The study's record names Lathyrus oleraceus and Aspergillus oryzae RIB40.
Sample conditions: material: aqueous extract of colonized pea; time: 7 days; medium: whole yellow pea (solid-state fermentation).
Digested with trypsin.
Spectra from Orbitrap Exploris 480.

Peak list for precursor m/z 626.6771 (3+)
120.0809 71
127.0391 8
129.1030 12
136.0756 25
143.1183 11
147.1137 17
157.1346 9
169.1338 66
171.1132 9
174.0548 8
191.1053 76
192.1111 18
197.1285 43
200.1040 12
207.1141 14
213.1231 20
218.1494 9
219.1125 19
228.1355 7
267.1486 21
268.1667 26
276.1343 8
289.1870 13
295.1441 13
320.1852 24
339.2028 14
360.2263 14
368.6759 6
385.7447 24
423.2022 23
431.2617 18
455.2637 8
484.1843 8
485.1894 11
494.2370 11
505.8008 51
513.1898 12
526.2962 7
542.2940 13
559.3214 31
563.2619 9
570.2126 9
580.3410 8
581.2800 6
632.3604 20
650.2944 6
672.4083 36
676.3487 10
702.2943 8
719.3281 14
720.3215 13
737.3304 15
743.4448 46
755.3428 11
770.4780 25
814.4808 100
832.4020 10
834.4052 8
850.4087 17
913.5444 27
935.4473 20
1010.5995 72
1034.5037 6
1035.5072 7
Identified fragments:
147.1137 → y1
218.1494 → y2
289.1870 → y3
360.2263 → y4
431.2617 → y5
559.3214 → y6
672.4083 → y7
743.4448 → y8
814.4808 → y9
913.5444 → y10
1010.5995 → y11
505.8008 → y11^2+
295.1441 → b2
423.2022 → b3
494.2370 → b4
581.2800 → b5
755.3428 → b7
129.1030 → y1-18
542.2940 → y6-17
563.2619 → b5-18
650.2944 → b6-18
737.3304 → b7-18
850.4087 → b8-18
267.1486 → a2
143.1183 → internal VA-28
169.1338 → internal PV-28
171.1132 → internal VA
197.1285 → internal PV
200.1040 → internal QA
268.1667 → internal PVA
276.1343 → internal FQ
339.2028 → internal PVAA
120.0809 → immonium F
Assignment: FFQASSSIPVAAIQAAAAK, confident
Modified residues: none | Calculated mass: 1877.0047 Da | Mass error: +2.5 ppm | Matched intensity: 65% | Cleavages seen: 16 of 18 | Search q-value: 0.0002 | From protein: Endo-chitosanase C (csnC, Q2U5P1) | Protein's organism: Aspergillus oryzae | Neutral mass: 1877.009 Da